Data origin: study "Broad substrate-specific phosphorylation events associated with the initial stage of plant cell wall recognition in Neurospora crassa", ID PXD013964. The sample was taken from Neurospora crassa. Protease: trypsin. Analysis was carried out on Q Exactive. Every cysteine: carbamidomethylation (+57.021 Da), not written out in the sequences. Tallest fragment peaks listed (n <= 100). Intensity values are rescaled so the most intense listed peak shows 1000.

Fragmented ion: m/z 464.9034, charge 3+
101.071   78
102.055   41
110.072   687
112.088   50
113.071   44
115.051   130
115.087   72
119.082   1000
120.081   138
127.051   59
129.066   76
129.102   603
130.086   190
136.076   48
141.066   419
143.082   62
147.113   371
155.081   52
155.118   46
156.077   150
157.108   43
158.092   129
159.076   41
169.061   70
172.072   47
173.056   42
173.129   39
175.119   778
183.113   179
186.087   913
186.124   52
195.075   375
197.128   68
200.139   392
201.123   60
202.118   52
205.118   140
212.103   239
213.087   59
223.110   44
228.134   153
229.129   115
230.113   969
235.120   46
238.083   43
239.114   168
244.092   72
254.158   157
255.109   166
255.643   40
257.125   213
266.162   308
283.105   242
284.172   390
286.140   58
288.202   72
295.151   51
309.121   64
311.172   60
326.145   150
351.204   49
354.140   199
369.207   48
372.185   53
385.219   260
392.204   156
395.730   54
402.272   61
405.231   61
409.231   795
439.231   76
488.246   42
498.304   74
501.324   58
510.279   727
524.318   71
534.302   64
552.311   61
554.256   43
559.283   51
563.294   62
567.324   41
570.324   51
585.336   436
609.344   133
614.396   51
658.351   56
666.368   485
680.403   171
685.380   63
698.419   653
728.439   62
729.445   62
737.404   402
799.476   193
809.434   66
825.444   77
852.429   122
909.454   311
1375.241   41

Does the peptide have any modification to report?
No, none to report.

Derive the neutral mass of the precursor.
The value is 1391.688 Da, the product of (m/z − 1.00728) and 3.

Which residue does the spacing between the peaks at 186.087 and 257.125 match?
Peak-to-peak difference 71.038; matches alanine (A), residue mass 71.037.

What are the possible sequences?
GGAANIGDAGVTPHR (prob. 0.99)

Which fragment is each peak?
110.072 imm. H | 112.088 imm. R-17 | 115.051 b2 | 157.108 y1-18 | 158.092 a3 | 175.119 y1 | 186.087 b3 | 205.118 y3(2+) | 228.134 int AGV | 229.129 a4 | 239.114 b4-18 | 244.092 int GDA | 255.643 y4(2+) | 257.125 b4 | 286.140 int IGD | 295.151 y2-17 | 354.140 b5-17 | 369.207 y7(2+) | 392.204 y3-17 | 409.231 y3 | 510.279 y4 | 609.344 y5 | 666.368 y6 | 737.404 y7 | 852.429 y8 | 909.454 y9

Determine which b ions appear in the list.
b2, b3 and b4.